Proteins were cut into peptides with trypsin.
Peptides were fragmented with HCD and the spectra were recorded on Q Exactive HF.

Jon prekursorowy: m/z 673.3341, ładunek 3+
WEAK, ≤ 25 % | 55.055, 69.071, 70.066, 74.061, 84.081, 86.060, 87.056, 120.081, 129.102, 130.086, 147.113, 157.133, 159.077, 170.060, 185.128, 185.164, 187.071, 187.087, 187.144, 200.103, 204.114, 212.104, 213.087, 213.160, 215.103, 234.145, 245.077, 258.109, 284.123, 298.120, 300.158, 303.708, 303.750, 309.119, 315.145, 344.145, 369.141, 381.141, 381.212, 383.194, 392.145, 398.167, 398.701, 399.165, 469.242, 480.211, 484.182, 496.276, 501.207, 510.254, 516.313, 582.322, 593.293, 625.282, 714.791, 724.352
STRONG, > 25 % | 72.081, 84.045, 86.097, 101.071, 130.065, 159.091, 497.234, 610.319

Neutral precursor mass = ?
2016.980 Da, found by subtracting 1.00728 from the m/z and multiplying the difference by 3.

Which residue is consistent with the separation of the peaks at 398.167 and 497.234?
The spacing comes out at 99.067. That corresponds to valine (V), residue mass 99.068.

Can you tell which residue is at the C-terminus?
Lysine (K).

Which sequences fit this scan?
NPDAVIWQADAIVDEFSK - 99%

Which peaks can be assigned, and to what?
70.066  Imm-P
72.081  Imm-V
74.061  y1++
84.045  Imm-E-H2O
84.081  Imm-K-NH3
86.097  Imm-L/I
87.056  a1
101.071  Imm-Q
120.081  Imm-F
129.102  y1-H2O
130.086  y1-NH3
147.113  y1
157.133  AI-CO internal
159.077  DA-CO internal
159.091  Imm-W
185.128  AI internal
185.164  VI-CO internal
187.071  DA internal
200.103  QA internal
212.104  b2
213.087  PD internal
213.160  VI internal
215.103  VD internal
234.145  y2
245.077  DE internal
258.109  ADA internal
284.123  PDA internal
309.119  b3-H2O
315.145  WQ internal
344.145  VDE internal
381.141  b4-NH3
381.212  y3
383.194  PDAV internal
392.145  DEF internal
398.167  b4
469.242  a5
480.211  b5-NH3
496.276  PDAVI internal
497.234  b5
501.207  WQAD internal
510.254  y4
582.322  a6
593.293  b6-NH3
610.319  b6
625.282  y5
724.352  y6

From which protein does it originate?
3-dehydroquinate dehydratase (AroD) (R53137_KAKDMLNK_00641, A0ABM9MSP3), residues 41 to 58 (not unique: other genes encoding it, 1).

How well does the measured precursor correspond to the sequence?
The computed m/z is 673.3337; the error is therefore +0.6 ppm.

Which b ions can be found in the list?
b2, b4, b5 and b6.